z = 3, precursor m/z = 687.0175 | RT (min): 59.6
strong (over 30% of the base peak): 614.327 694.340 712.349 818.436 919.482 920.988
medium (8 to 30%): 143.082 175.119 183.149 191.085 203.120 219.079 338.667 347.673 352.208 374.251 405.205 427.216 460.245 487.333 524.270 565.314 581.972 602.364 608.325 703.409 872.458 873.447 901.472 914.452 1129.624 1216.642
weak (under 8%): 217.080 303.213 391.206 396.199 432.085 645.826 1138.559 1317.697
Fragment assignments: 175.119 = y1 +R; 303.213 = y2 +K; 374.251 = y3 +A; 487.333 = y4 +L; 602.364 = y5 +D; 703.409 = y6 +T; 352.208 = y6++; 818.436 = y7 +D; 919.482 = y8 +T; 460.245 = y8++; 1129.624 = y10 +PI; 565.314 = y10++; 1216.642 = y11 +S; 1317.697 = y12 +T; 872.458 = y16++; 581.972 = y16+++; 920.988 = y17++ +P; 614.327 = y17+++; 219.079 = b2 +SM; 901.472 = y8-H2O; 191.085 = a2; 217.080 = internal TD; 427.216 = internal PSLE; 524.270 = internal PPSLE
Best hit: SMPPSLETSPITDTDLAKR
Posterior probability: 0.99
PTMs: none; Theoretical neutral mass: 2058.0303 Da; Precursor mass error: +0.2 ppm; Intensity explained: 70%; Cleavages seen: 13 of 18; From protein: E3 ubiquitin-protein ligase MYCBP2 (Mycbp2, Q7TPH6); Neutral mass: 2058.031 Da

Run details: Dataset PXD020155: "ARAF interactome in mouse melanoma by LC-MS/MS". Origin (species): Mus musculus. Conditions of this sample: strain: NRAS-mutated mouse melanoma cells; material: cultured melanoma cells; medium: HAM F-12 with 10% fetal bovine serum; extract: anti-ARAF immunoprecipitation, on-bead tryptic digest. Digested with trypsin. Mass spectrometer: Q Exactive HF-X. Fragmentation method: HCD.